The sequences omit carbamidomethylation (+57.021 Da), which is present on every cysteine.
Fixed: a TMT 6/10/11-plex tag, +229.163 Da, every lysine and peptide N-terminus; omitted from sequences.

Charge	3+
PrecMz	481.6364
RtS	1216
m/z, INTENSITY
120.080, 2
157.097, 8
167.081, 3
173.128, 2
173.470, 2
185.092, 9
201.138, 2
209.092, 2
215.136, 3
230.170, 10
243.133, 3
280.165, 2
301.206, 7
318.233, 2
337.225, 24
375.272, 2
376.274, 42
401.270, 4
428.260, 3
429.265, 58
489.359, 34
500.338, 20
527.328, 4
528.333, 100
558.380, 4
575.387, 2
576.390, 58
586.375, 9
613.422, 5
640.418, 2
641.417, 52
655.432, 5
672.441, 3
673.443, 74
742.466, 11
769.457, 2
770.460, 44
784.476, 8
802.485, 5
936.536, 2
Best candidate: AQVLEPSLK
Probability correct: 99%
Mods: only the fixed ones
Elemental formula: C60[13C]8H117N13[15N]2O18
Theoretical neutral mass: 1441.8910 Da
Share of listed intensity explained: 94%
Backbone bonds with an ion: 8 of 8
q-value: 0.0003
Protein: inositol-3-phosphate synthase (CTHT_0052500, G0SDP4)
Location: 190-198
Protein's organism: Chaetomium thermophilum
Measured neutral mass: 1441.887 Da
Fragment matches: 157.097 (int. PS-CO), 167.081 (int. PS-H2O), 185.092 (int. PS), 215.136 (int. LE-CO), 230.170 (tag ion), 243.133 (int. LE), 301.206 (b1), 337.225 (y4^2+), 376.274 (y1), 401.270 (a2), 429.265 (b2), 489.359 (y2), 500.338 (a3), 528.333 (b3), 558.380 (y3-H2O), 576.390 (y3), 613.422 (a4), 641.417 (b4), 655.432 (y4-H2O), 673.443 (y4), 742.466 (a5), 770.460 (b5), 784.476 (y5-H2O), 802.485 (y5), 936.536 (b7-H2O)

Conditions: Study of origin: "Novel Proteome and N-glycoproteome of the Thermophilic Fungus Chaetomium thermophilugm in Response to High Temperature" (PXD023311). The material is from Thermochaetoides thermophila. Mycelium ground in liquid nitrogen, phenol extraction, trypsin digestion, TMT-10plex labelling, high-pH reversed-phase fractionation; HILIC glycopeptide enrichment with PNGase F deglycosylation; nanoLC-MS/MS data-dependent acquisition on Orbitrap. Sample conditions: strain: CGMCC 3.17990; material: mycelium; medium: CCM medium; time: 3 days growth; temperature: 30, 50 and 55 °C mixed in one TMT set; fraction: 8. Proteins were digested with trypsin. The instrument was Q Exactive Plus, and the fragmentation method was HCD.